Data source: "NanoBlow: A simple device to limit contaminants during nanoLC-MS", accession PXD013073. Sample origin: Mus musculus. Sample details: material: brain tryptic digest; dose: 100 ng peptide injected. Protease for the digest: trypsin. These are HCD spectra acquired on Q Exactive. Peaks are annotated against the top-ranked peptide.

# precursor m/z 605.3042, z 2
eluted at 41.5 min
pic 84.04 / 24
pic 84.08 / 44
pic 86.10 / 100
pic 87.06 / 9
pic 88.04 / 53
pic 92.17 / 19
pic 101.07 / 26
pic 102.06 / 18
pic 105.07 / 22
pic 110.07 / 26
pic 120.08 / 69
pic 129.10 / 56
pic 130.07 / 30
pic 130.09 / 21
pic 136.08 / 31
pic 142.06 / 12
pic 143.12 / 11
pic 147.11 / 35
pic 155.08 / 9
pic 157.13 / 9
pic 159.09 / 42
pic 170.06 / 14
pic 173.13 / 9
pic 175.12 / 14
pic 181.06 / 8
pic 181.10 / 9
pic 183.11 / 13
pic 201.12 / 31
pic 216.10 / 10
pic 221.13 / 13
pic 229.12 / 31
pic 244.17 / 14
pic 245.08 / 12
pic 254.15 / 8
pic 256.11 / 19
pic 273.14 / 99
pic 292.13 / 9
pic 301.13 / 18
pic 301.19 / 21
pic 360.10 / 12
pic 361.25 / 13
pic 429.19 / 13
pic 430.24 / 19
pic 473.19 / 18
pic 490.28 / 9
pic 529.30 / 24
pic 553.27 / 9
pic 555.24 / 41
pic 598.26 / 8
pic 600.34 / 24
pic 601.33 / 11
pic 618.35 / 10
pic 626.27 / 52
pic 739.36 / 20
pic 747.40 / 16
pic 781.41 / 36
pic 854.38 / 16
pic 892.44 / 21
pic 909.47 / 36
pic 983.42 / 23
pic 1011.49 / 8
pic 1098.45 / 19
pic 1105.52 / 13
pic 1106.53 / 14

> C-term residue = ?
Lysine, written K.

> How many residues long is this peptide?
Length: 9 residues.

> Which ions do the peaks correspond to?
147.11 y1+ | 361.25 y3+ | 490.28 y4+ | 618.35 y5+ | 781.41 y6+ | 909.47 y7+ | 301.13 b2+ | 429.19 b3+ | 129.10 y1-H2O+ | 130.09 y1-NH3+ | 600.34 y5-H2O+ | 892.44 y7-NH3+ | 87.06 a1+ | 273.14 a2+ | 84.04 immonium E-H2O | 84.08 immonium K-NH3 | 86.10 immonium L/I | 101.07 immonium Q | 102.06 immonium E | 136.08 immonium Y | 159.09 immonium W

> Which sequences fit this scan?
NWQYQETIK
Match confidence: very high, 99%

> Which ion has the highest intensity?
The peak at m/z 86.10 belongs to immonium L/I, i.e. the immonium ion of leucine or isoleucine.

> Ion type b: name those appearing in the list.
b2 and b3.

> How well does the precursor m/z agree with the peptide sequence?
Theoretical m/z 605.2986; mass error +9.3 ppm.

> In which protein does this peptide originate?
26S proteasome non-ATPase regulatory subunit 6 (Psmd6, Q99JI4), residues 363 to 371.